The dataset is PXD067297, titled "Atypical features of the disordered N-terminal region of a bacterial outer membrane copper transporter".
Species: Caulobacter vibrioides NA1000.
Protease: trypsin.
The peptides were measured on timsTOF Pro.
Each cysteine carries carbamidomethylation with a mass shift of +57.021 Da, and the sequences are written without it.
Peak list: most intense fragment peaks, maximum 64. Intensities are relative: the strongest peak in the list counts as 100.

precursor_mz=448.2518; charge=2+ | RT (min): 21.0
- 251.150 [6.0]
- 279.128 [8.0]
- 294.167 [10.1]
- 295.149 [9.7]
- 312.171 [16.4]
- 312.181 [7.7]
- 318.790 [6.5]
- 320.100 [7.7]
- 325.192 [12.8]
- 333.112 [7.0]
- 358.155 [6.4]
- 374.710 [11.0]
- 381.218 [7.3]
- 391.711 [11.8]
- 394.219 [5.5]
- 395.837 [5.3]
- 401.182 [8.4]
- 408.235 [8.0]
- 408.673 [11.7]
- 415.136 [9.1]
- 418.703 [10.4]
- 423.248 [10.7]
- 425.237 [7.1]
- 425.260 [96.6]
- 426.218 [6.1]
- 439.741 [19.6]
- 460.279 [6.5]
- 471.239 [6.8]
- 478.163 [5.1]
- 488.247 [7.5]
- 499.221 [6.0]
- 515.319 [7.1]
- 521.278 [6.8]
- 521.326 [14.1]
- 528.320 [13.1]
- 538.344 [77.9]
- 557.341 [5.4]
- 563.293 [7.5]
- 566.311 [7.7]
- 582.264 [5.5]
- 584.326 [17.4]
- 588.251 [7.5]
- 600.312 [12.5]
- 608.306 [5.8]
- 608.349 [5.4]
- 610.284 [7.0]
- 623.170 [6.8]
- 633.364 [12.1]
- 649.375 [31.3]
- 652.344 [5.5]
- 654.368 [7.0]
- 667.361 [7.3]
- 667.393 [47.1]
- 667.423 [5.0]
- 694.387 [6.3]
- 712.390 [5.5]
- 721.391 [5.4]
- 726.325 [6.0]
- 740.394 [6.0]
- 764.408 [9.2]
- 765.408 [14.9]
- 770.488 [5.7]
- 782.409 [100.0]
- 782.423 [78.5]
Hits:
1. LDELLHR 99%
Molecular formula: C39H66N12O12
Backbone bonds with an ion: 6 of 6
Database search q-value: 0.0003
From protein: histidine kinase (cckA, A0A0H3C8Q4)
Protein's organism: Caulobacter vibrioides
Observed mass: 894.489 Da
Order taken from the database: none
Identified fragments: 312.181 (y(2)), 425.260 (y(3)), 538.344 (y(4)), 667.393 (y(5)), 782.409 (y(6)), 391.711 (y(6)++), 358.155 (b(3)), 471.239 (b(4)), 584.326 (b(5)), 721.391 (b(6)), 294.167 (y(2)-H2O), 295.149 (y(2)-NH3), 408.235 (y(3)-NH3), 521.326 (y(4)-NH3), 649.375 (y(5)-H2O), 325.192 (y(5)-H2O++), 764.408 (y(6)-H2O), 566.311 (b(5)-H2O), 439.741 (precursor-NH3++), 251.150 (LH internal)